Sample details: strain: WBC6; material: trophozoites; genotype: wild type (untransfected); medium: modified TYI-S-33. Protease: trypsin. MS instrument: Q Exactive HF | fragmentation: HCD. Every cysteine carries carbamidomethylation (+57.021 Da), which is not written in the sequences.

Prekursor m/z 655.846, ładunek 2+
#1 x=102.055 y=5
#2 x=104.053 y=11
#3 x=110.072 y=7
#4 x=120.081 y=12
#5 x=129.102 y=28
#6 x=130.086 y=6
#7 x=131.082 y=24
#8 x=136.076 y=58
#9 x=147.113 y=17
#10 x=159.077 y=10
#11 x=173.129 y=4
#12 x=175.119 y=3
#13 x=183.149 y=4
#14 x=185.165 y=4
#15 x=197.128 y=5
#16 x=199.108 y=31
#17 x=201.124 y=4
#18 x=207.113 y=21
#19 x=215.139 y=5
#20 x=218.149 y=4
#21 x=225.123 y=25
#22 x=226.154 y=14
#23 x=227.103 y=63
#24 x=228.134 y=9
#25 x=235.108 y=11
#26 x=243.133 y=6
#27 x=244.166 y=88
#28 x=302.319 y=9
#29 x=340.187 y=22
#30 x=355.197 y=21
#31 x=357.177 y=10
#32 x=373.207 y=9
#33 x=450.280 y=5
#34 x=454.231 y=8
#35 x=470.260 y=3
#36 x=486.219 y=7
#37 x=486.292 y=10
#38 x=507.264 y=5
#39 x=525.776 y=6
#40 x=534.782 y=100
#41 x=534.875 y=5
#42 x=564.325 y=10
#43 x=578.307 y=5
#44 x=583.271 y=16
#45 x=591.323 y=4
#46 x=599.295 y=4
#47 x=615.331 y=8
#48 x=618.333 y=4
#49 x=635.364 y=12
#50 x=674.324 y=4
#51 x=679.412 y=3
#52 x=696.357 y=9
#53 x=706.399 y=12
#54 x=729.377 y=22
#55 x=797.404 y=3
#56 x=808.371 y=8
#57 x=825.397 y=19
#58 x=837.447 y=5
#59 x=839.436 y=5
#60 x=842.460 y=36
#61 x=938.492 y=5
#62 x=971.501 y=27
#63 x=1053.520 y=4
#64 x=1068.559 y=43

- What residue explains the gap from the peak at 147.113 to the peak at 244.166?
  Taking the difference yields 97.053, in agreement with proline (P), residue mass 97.053.

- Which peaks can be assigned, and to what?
  a1+ at 102.055, y1-H2O+ at 129.102, y1-NH3+ at 130.086, y1+ at 147.113, internal PE-CO at 199.108, a2+ at 215.139, b2-H2O+ at 225.123, y2-H2O+ at 226.154, internal PE at 227.103, internal LN at 228.134, b2+ at 243.133, y2+ at 244.166, b3+ at 340.187, y3-H2O+ at 355.197, internal ELN at 357.177, y3+ at 373.207, internal PELN at 454.231, internal LNEL at 470.260, internal ELNE at 486.219, y4+ at 486.292, y9-H2O++ at 525.776, y9++ at 534.782, internal PELNE at 583.271, y10++ at 591.323, y5+ at 615.331, b6+ at 696.357, y6+ at 729.377, a7+ at 797.404, b7-NH3+ at 808.371, b7+ at 825.397, y7+ at 842.460, b8+ at 938.492, y8+ at 971.501, y9+ at 1068.559

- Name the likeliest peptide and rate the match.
  (+42.01)-SLPELNELEPK
Est. probability: 0.99
Competing matches: none

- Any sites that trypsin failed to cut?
  No site was missed.